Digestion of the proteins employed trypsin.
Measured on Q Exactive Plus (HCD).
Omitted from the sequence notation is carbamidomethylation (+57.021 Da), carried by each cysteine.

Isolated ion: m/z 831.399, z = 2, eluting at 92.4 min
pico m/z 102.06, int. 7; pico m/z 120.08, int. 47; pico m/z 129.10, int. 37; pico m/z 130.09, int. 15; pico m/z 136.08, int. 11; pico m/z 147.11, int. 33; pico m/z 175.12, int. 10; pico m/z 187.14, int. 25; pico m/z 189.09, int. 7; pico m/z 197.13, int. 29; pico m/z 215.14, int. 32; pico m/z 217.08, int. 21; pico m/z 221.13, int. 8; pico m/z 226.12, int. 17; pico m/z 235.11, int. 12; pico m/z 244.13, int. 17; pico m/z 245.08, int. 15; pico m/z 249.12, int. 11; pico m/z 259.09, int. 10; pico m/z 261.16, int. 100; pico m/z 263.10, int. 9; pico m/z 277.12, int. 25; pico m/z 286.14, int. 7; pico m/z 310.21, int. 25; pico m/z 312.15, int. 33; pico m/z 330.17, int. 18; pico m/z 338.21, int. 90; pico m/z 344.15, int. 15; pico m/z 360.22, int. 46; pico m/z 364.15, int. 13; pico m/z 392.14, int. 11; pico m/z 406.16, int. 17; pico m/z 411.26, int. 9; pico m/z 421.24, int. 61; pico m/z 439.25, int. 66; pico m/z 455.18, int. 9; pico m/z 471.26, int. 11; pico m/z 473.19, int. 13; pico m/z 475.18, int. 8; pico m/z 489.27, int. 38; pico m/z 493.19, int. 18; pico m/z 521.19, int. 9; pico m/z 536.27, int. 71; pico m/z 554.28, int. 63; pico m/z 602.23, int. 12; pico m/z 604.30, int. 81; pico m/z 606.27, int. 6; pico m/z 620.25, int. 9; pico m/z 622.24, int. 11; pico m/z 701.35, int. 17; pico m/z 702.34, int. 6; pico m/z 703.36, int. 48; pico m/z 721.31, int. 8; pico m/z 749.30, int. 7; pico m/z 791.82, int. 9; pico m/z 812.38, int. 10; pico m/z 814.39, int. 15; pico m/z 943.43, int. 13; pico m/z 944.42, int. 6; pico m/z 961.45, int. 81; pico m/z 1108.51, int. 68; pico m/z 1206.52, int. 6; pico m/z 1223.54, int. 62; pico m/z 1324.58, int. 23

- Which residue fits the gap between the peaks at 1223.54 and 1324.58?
  That is a gap of 101.04, so it matches threonine (T) (residue mass 101.05).

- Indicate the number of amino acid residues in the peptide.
  It contains 14 residues.

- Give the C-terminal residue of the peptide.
  Lysine, i.e. K.

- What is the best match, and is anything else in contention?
  #1 [Gln->pyro-Glu]-QLLTDFEEVDEVNK | almost certain, 99%

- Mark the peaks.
  102.06 (immonium E), 120.08 (immonium F), 129.10 (y1-H2O), 130.09 (y1-NH3), 147.11 (y1), 187.14 (int(LT-CO)), 189.09 (int(TD-CO)), 197.13 (a2), 215.14 (int(LT)), 217.08 (int(TD)), 235.11 (int(DF-CO)), 244.13 (y2-NH3), 245.08 (int(DE)), 249.12 (int(FE-CO)), 259.09 (int(EE)), 261.16 (y2), 263.10 (int(DF)), 277.12 (int(FE)), 310.21 (a3), 312.15 (int(LTD-H2O)), 330.17 (int(LTD)), 338.21 (b3), 344.15 (int(EVD)), 360.22 (y3), 364.15 (int(TDF)), 392.14 (int(DFE)), 406.16 (int(FEE)), 411.26 (a4), 421.24 (b4-H2O), 439.25 (b4), 471.26 (y4-H2O), 473.19 (int(EEVD)), 489.27 (y4), 493.19 (int(TDFE)), 521.19 (int(DFEE)), 536.27 (b5-H2O), 554.28 (b5), 604.30 (y5), 701.35 (b6), 703.36 (y6), 812.38 (b7-H2O), 814.39 (y7-H2O), 943.43 (y8-H2O), 944.42 (y8-NH3), 961.45 (y8), 1108.51 (y9), 1206.52 (y10-NH3), 1223.54 (y10), 1324.58 (y11)

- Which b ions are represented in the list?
  b3, b4, b5 and b6.

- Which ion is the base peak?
  The signal at m/z 261.16 is annotated y2: the last 2 residues (NK), charge 1+.

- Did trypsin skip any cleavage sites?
  There are none.

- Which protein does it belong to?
  Trafficking protein particle complex subunit (AXG93_2016s1000, A0A176VXS5), residues 33 to 46.